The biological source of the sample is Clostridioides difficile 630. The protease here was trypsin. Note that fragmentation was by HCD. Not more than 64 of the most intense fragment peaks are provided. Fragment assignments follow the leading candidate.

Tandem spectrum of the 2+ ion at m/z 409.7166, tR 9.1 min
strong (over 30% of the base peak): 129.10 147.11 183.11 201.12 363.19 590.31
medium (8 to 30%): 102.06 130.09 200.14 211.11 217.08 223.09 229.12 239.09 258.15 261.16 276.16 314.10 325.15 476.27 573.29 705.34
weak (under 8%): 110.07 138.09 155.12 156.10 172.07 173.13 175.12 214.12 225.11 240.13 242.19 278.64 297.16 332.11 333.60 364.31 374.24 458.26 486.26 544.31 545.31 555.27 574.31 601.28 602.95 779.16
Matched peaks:
* 147.11 = y1 +K
* 276.16 = y2 +E
* 363.19 = y3 +S
* 476.27 = y4 +L
* 590.31 = y5 +N
* 229.12 = b2 +EV
* 129.10 = y1-H2O
* 130.09 = y1-NH3
* 258.15 = y2-H2O
* 458.26 = y4-H2O
* 573.29 = y5-NH3
* 211.11 = b2-H2O
* 325.15 = b3-H2O
* 102.06 = a1
* 201.12 = a2
* 214.12 = int. VN
* 217.08 = int. SE
Peptide: EVNLSEK - fairly confident; alternatively IDNLSEK - doubtful
Calculated monoisotopic mass: 817.4181 Da
Share of listed intensity explained: 61%
Bond coverage: 5 of 6
Stretches of unproven order: E1-V2